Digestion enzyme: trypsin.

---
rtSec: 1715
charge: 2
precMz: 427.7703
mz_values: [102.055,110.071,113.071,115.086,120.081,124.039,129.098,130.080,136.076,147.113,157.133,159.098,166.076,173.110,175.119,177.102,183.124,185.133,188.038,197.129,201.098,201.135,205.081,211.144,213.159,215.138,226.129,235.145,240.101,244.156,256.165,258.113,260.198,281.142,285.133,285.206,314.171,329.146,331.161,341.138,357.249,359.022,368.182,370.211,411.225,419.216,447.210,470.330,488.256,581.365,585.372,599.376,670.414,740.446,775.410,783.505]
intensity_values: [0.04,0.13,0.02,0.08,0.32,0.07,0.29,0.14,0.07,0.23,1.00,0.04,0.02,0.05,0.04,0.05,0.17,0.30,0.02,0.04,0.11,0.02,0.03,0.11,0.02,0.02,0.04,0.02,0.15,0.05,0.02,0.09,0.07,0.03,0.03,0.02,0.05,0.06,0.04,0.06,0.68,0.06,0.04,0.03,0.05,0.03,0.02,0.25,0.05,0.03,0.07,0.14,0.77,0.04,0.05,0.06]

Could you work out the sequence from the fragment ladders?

The precursor has m/z 427.7703 and charge 2+, which gives a neutral mass of 853.526 Da.

Starting from water plus a proton (19.018), the y series reads from the C-terminus:
y1 147.113: +128.095 = K
y2 260.198: +113.085 = L/I
y3 357.249: +97.051 = P
y4 470.330: +113.081 = L/I
y5 599.376: +129.046 = E
y6 670.414: +71.038 = A
y7 783.505: +113.091 = L/I
Last y ion to MH+: 71.03 = A

Matched to ALAELPLK, 853.527 Da calc. Note that the steps do not separate L from I.

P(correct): 0.99
Identified fragments:
mz,ion
102.055,immonium E
147.113,y1+
157.133,a2+
211.144,int(LP)
256.165,b3+
260.198,y2+
314.171,int(LAE)
357.249,y3+
411.225,int(AELP)
470.330,y4+
581.365,y5-H2O+
599.376,y5+
670.414,y6+
783.505,y7+